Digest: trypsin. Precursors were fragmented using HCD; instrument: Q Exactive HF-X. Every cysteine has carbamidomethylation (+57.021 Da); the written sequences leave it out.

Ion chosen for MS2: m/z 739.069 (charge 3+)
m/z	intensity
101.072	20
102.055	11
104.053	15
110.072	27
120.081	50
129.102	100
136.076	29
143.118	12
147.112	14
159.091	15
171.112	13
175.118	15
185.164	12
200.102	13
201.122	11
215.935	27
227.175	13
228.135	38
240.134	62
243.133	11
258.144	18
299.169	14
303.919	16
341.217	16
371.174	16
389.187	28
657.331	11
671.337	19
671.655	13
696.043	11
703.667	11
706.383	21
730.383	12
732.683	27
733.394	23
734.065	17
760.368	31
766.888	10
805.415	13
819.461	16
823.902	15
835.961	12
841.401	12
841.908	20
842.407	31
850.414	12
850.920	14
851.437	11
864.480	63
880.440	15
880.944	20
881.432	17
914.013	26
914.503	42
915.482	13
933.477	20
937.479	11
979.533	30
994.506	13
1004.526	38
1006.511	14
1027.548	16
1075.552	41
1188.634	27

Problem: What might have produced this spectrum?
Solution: EKMVGGIAQIIAAQEEMLRK
How sure: 99%
Other candidates: none

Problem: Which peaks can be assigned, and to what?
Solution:
- 147.11: y1
- 805.42: y6
- 933.48: y7
- 1004.53: y8
- 1075.55: y9
- 1188.63: y10
- 835.96: y15++
- 864.48: y16++
- 914.01: y17++
- 979.53: y18++
- 258.14: b2
- 389.19: b3
- 1027.55: b10
- 129.10: y1-H2O
- 915.48: y7-H2O
- 706.38: y12-H2O++
- 240.13: b2-H2O
- 371.17: b3-H2O
- 102.06: a1
- 733.39: parent-NH3+++
- 228.14: internal-GGI
- 299.17: internal-GGIA
- 101.07: imm Q
- 104.05: imm M